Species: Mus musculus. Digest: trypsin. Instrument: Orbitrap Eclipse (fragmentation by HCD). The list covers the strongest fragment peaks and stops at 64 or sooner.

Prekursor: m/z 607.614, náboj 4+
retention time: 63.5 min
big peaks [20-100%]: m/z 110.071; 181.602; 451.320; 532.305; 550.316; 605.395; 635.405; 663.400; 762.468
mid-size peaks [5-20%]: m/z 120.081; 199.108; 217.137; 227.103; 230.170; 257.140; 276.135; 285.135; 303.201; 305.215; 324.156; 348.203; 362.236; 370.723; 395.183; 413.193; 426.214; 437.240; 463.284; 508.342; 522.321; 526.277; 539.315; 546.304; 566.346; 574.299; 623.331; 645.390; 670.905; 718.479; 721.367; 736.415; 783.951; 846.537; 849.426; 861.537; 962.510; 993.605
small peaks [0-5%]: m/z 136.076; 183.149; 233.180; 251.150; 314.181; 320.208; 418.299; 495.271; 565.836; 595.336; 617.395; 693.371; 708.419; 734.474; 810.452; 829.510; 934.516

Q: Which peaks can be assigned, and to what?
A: {"451.320": "y1", "508.342": "y2", "605.395": "y3", "303.201": "y3(2+)", "718.479": "y4", "846.537": "y5", "993.605": "y6", "565.836": "y7(2+)", "670.905": "y9(2+)", "783.951": "y11(2+)", "362.236": "b1", "463.284": "b2", "550.316": "b3", "663.400": "b4", "762.468": "b5", "861.537": "b6", "829.510": "y5-NH3", "532.305": "b3-H2O", "645.390": "b4-H2O", "522.321": "a3", "635.405": "a4", "734.474": "a5", "199.108": "PE-CO internal", "227.103": "PE internal", "251.150": "LH internal", "257.140": "HF-CO internal", "276.135": "FQ internal", "285.135": "HF internal", "324.156": "PEP internal", "348.203": "PLH internal", "413.193": "HFQ internal", "437.240": "PEPL internal", "495.271": "PLHF internal", "526.277": "LHFQ internal", "574.299": "PEPLH internal", "623.331": "PLHFQ internal", "721.367": "PEPLHF internal", "736.415": "PLHFQL internal", "110.071": "imm. H", "120.081": "imm. F", "305.215": "cleaved tag"}

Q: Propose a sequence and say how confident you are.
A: [+304.2071]-GTSIVVPEPLHFQLPGK[+304.2071] [0.99]

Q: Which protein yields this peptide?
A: Ufm1-specific protease 2 (Ufsp2, Q99K23), residues 182 to 198.

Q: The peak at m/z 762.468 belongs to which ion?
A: The signal at m/z 762.468 corresponds to b5, namely the first 5 residues (GTSIV), charge 1+.

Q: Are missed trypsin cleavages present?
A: No, none.

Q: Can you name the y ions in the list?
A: y1, y2, y3, y4, y5, y6, y7, y9 and y11.